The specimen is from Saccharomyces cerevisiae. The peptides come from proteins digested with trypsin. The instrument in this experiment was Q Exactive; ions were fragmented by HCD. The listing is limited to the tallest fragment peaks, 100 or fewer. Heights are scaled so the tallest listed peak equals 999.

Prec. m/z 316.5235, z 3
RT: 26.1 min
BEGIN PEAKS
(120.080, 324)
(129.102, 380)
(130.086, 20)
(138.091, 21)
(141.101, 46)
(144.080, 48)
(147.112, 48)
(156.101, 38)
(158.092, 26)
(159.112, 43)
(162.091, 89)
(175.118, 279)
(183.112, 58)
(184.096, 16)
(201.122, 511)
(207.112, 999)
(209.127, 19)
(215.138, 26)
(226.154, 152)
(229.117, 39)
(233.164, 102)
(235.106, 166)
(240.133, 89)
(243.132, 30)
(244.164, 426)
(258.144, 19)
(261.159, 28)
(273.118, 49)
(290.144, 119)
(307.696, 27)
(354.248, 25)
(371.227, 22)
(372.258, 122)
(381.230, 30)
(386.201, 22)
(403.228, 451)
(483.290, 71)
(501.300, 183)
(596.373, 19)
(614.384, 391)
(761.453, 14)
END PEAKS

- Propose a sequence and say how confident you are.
  VSFLEKPK
Posterior probability: 0.99

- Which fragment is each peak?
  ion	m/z
imm F	120.080
y1-H2O	129.102
y1-NH3	130.086
y1	147.112
a2	159.112
y2-H2O	226.154
y2	244.164
y5++	307.696
y3-H2O	354.248
internal-LEK	371.227
y3	372.258
y6++	381.230
y4-H2O	483.290
y4	501.300
y5-H2O	596.373
y5	614.384
y6	761.453